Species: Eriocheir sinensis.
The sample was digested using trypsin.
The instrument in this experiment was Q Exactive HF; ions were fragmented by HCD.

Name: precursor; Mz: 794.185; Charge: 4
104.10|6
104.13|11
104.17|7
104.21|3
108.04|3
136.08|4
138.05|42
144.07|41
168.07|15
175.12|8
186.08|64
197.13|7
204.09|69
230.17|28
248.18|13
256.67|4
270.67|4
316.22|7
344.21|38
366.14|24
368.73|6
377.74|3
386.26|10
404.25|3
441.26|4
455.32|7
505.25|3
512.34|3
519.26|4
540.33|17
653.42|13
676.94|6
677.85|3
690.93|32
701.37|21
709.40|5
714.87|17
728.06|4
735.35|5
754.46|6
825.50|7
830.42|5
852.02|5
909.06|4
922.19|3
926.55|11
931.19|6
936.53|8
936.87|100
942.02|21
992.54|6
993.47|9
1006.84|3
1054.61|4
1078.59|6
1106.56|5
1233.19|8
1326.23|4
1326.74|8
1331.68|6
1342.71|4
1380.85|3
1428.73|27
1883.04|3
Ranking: {"(tmt)-NPVITATPK(tmt)PPQIYEPVC(cam)GIR plus O-linked sugar of composition HexNAc1Hex1 (+365.132 Da), site not determined": "very likely, 90%"}
Peak assignments: y1+ (175.12), y4+ (505.25), y6+ (701.37), y7+ (830.42), y8+ (993.47), y9+ (1106.56), y11+ (1331.68), y12+ (1428.73), y12++ (714.87), y14+ (1883.04), y14++ (942.02), y15++ (992.54), y17++ (1078.59), y20++ (1233.19), b1+ (344.21), b2+ (441.26), b3+ (540.33), b4+ (653.42), b5+ (754.46), b6+ (825.50), b7+ (926.55), b9+ (1380.85), b9++ (690.93), b12++ (852.02), b15++ (1054.61), a1+ (316.22), a3+ (512.34), oxonium HexNAc fragment (138.05), oxonium HexNAc fragment (144.07), oxonium HexNAc-2H2O (168.07), oxonium HexNAc-H2O (186.08), oxonium HexNAc (204.09), oxonium HexHexNAc (366.14), Y0+++ (936.87), internal-PV (197.13), internal-PK(tmt) (455.32), Y immonium (136.08), whole tag (230.17)